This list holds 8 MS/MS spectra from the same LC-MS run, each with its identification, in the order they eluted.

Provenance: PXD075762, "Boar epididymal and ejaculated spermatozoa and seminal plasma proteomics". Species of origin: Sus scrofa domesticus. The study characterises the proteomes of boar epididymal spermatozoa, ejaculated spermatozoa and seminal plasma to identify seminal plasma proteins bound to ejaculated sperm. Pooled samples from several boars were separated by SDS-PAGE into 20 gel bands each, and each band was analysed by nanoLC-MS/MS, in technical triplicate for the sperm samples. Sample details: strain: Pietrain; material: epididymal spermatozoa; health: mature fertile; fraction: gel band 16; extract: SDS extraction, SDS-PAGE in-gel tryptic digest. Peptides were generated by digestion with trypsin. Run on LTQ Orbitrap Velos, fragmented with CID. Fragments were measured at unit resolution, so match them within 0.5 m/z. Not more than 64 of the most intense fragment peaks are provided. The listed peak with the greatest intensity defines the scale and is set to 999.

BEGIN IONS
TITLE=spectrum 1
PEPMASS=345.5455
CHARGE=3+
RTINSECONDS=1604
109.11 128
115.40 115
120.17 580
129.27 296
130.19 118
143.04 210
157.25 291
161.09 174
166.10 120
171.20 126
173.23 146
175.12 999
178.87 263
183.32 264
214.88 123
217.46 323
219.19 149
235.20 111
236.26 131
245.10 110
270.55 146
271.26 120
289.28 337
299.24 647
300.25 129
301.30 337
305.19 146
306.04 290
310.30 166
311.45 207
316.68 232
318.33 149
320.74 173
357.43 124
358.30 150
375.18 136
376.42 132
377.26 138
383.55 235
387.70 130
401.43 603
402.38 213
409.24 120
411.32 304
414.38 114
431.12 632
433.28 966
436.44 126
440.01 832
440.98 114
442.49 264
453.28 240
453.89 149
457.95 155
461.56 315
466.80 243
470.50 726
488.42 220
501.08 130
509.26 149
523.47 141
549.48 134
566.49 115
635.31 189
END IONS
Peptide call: RLSLFSRR
Chance of being right: 90%
Theoretical neutral mass: 1033.6145 Da; Error: +0.2 ppm; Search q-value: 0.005; Precursor neutral mass: 1033.615 Da
Peak labels: 120.17 (immonium F), 175.12 (y1), 383.55 (y6++), 431.12 (b7++), 440.01 (y7++), 470.50 (b4)

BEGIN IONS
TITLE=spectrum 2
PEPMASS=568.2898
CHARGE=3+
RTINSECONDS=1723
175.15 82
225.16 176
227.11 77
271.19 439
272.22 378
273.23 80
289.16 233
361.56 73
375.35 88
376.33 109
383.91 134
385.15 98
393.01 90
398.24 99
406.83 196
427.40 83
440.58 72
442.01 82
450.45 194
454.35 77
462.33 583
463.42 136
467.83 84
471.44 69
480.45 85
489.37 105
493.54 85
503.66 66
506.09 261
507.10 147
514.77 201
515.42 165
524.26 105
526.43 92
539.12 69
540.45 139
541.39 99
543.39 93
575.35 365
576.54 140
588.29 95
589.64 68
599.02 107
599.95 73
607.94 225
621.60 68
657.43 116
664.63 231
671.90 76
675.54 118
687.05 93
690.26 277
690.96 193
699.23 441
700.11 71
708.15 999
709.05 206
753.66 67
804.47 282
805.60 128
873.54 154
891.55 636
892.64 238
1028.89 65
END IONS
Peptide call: C[Carbamidomethyl]KSLVSHSNDLSSLR
Chance of being right: 99%
Theoretical neutral mass: 1701.8468 Da; Error: +0.4 ppm; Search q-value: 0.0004; Precursor neutral mass: 1701.848 Da
Peak labels: 175.15 (y1), 271.19 (b2-H2O or y2-NH3), 289.16 (b2), 375.35 (y3), 376.33 (b3), 406.83 (b7++), 450.45 (b8++), 462.33 (y4), 463.42 (y4 13C), 489.37 (b4), 514.77 (y9++), 575.35 (y5), 576.54 (y5 13C), 588.29 (b5), 599.02 (y11-H2O++), 607.94 (y11++), 621.60 (b11++), 657.43 (b6-H2O), 664.63 (y12++), 690.26 (y6), 708.15 (y13++), 804.47 (y7), 805.60 (y7 13C), 891.55 (y8), 892.64 (y8 13C)

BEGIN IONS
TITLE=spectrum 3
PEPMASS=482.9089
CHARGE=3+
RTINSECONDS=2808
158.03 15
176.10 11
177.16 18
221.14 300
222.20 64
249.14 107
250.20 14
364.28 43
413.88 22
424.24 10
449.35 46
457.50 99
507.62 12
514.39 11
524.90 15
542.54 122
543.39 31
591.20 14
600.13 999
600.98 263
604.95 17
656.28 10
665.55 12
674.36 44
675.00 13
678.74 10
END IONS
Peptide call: TFDGLSYRFQGR
Chance of being right: 90%
Theoretical neutral mass: 1445.7052 Da; Error: -0.2 ppm; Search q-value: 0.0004; Precursor neutral mass: 1445.705 Da
Peak labels: 221.14 (a2), 249.14 (b2), 364.28 (b3), 413.88 (y6++), 457.50 (y7++), 542.54 (y9++), 600.13 (y10++)

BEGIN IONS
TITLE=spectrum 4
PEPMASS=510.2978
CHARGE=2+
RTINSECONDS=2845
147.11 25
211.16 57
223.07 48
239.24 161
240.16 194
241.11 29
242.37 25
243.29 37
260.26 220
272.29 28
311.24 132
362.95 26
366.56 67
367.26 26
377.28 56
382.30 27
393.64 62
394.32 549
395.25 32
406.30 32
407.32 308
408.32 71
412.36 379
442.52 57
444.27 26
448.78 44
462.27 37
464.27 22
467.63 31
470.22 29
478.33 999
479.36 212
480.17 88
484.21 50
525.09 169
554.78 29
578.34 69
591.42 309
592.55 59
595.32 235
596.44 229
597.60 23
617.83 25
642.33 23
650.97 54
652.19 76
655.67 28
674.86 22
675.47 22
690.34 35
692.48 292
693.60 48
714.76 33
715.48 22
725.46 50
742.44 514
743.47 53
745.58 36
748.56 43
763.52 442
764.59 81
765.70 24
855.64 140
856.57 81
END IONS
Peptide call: QQATIAFLK
Chance of being right: 99%
Theoretical neutral mass: 1018.5811 Da; Error: -0.1 ppm; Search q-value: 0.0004; Precursor neutral mass: 1018.581 Da
Peak labels: 147.11 (y1), 239.24 (b2-H2O), 240.16 (b2-NH3), 243.29 (y2-NH3), 260.26 (y2), 311.24 (b3-NH3), 382.30 (y7++), 407.32 (y3), 408.32 (y3 13C), 478.33 (y4), 479.36 (y4 13C), 591.42 (y5), 592.55 (y5 13C), 595.32 (b6-H2O), 675.47 (y6-NH3), 692.48 (y6), 693.60 (y6 13C), 742.44 (b7-H2O), 745.58 (y7-H2O), 763.52 (y7), 764.59 (y7 13C), 855.64 (b8-H2O), 856.57 (b8-H2O 13C)

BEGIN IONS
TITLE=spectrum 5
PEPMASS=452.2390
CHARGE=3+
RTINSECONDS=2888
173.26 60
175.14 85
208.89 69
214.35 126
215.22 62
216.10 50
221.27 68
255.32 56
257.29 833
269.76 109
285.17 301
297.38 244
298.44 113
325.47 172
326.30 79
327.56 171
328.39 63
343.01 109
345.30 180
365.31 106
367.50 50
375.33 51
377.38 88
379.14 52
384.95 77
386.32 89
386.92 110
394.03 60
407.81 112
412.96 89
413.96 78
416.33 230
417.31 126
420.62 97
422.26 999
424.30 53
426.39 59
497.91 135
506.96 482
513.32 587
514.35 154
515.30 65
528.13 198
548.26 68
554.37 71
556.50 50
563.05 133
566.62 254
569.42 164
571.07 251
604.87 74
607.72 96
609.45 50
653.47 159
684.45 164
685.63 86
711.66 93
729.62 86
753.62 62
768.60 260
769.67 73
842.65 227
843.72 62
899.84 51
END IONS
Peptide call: ENVKISDFGFAK
Chance of being right: 99%
Theoretical neutral mass: 1353.6929 Da; Error: +1.7 ppm; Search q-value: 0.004; Precursor neutral mass: 1353.695 Da
Peak labels: 285.17 (y5++), 343.01 (y6++ or b3), 365.31 (y3), 386.32 (y7++), 394.03 (b7++), 422.26 (y4), 506.96 (y9++), 569.42 (y5), 653.47 (b6-H2O), 684.45 (y6), 685.63 (y6 13C)

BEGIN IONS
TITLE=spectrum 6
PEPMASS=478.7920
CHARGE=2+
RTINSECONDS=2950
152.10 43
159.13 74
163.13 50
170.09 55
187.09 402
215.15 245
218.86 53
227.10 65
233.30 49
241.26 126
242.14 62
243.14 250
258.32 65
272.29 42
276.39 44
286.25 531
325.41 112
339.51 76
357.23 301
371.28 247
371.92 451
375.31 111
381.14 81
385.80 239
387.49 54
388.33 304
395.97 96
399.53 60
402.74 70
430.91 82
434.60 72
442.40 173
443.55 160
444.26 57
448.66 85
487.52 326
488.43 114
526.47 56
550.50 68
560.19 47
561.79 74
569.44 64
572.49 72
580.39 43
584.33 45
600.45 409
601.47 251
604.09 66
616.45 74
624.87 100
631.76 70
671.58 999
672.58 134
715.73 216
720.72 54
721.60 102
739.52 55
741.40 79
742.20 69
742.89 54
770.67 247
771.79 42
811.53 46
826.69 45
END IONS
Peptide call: DAVAIVGIAK
Chance of being right: 99%
Theoretical neutral mass: 955.5702 Da; Error: -0.8 ppm; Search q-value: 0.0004; Precursor neutral mass: 955.569 Da
Peak labels: 159.13 (a2), 187.09 (b2), 258.32 (a3), 286.25 (b3), 357.23 (b4), 371.28 (y4-NH3), 385.80 (y8++), 388.33 (y4), 487.52 (y5), 488.43 (y5 13C), 569.44 (b6), 600.45 (y6), 671.58 (y7), 672.58 (y7 13C), 721.60 (b8-H2O), 739.52 (b8), 770.67 (y8), 771.79 (y8 13C)

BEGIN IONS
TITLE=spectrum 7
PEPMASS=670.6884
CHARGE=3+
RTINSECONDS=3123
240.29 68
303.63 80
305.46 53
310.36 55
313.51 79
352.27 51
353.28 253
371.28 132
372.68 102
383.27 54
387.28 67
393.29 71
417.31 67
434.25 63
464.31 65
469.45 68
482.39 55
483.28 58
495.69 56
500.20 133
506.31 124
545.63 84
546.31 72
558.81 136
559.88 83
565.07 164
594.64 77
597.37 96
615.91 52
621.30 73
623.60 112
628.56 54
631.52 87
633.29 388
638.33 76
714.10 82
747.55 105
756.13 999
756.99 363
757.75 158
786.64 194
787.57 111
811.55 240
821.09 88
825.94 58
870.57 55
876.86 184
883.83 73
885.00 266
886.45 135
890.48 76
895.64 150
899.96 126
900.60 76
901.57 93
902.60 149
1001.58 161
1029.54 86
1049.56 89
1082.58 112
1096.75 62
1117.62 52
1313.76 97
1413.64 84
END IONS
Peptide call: [Acetyl]-AKEEPPSISKDLQELQR
Chance of being right: 98%
Theoretical neutral mass: 2009.0429 Da; Error: +0.2 ppm; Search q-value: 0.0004; Precursor neutral mass: 2009.043 Da
Peak labels: 353.28 (b3-H2O), 371.28 (b3), 483.28 (b4-NH3), 500.20 (b4), 506.31 (y8-H2O++), 558.81 (y9++), 597.37 (b5), 633.29 (y16+++), 756.13 (y13++), 786.64 (y6), 787.57 (y6 13C), 811.55 (y14-H2O++), 885.00 (y15++), 901.57 (y7), 1029.54 (y8), 1413.64 (y12)

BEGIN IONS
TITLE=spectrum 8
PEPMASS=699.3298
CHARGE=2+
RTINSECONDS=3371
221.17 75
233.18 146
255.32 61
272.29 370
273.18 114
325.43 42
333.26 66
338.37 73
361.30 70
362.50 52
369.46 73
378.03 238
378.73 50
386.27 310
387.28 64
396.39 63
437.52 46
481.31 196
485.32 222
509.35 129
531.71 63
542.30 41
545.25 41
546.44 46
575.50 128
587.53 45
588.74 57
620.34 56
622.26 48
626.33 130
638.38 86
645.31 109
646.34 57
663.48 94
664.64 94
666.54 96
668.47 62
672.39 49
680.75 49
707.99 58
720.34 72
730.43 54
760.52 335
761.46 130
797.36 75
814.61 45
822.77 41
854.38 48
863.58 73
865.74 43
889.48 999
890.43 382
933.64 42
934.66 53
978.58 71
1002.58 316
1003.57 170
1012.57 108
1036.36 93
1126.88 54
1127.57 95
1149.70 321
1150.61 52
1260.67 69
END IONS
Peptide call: FTFIEDC[Carbamidomethyl]VNPR
Chance of being right: 99%
Theoretical neutral mass: 1396.6445 Da; Error: +0.4 ppm; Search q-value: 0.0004; Precursor neutral mass: 1396.645 Da
Peak labels: 221.17 (a2), 255.32 (y2-NH3), 272.29 (y2), 386.27 (y3), 387.28 (y3 13C), 396.39 (b3), 481.31 (a4), 485.32 (y4), 509.35 (b4), 575.50 (y9++), 620.34 (b5-H2O), 638.38 (b5), 645.31 (y5), 646.34 (y5 13C), 760.52 (y6), 761.46 (y6 13C), 889.48 (y7), 890.43 (y7 13C), 1002.58 (y8), 1003.57 (y8 13C), 1012.57 (b8), 1149.70 (y9), 1150.61 (y9 13C)